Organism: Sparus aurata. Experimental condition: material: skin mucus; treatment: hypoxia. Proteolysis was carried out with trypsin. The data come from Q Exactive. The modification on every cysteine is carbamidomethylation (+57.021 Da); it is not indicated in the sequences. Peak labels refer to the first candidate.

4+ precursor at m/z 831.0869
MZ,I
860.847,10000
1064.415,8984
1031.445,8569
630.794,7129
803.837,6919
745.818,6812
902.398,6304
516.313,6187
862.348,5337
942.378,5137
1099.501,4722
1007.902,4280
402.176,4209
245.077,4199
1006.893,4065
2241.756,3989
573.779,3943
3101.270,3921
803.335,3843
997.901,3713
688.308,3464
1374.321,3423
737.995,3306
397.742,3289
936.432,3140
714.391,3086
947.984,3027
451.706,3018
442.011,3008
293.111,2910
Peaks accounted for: 245.077 is int. DE, 293.111 is int. EY, 402.176 is b3, 451.706 is b8^2, 516.313 is y4, 630.794 is y10^2, 688.308 is y11^2, 745.818 is y12^2, 803.335 is y13^2, 803.837 is y13^2+i, 860.847 is y14^2, 902.398 is b8, 942.378 is y15^2, 997.901 is y16-H2O^2, 1006.893 is y16^2, 1031.445 is b9, 1064.415 is y17^2
Top candidate: TYHGTLNDEYDEYDDDDDEDRNDEVIR
ID confidence: very likely, 90%
Not ruled out: none close
Mods: none
Monoisotopic mass: 3320.3138 Da
Intensity explained: 66%
Backbone bonds with an ion: 12 of 26
Protein match: Envoplakin-like (LOC115575925, A0A671TZM8)
Location: 501-527
Taxon: Sparus aurata